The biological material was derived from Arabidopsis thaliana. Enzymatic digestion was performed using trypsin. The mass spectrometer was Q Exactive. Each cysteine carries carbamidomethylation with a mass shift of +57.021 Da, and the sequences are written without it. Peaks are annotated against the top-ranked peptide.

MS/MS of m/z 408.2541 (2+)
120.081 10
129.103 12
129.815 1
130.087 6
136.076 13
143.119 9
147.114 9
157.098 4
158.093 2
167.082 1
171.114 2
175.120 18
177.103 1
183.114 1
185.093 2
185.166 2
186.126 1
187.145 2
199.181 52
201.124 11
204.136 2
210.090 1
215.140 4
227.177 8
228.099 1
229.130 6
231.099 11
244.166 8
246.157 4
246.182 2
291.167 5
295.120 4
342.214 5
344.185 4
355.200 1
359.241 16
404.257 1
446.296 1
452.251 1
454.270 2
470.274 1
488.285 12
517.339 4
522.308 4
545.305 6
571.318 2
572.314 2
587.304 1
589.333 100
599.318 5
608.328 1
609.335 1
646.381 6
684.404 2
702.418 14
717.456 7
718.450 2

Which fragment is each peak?
158.093 = y1-NH3, 175.120 = y1, 187.145 = internal IT-CO, 199.181 = a2, 215.140 = internal IT, 227.177 = b2, 229.130 = y2-NH3, 231.099 = internal TE, 246.157 = y2, 342.214 = y3-NH3, 344.185 = internal ITE, 359.241 = y3, 470.274 = y4-H2O, 488.285 = y4, 571.318 = y5-H2O, 589.333 = y5, 684.404 = y6-H2O, 702.418 = y6

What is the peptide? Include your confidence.
LITEIAR, 99%

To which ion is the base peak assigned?
m/z 589.333: y5, the last 5 residues (TEIAR), charge 1+.

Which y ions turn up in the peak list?
y1, y2, y3, y4, y5 and y6.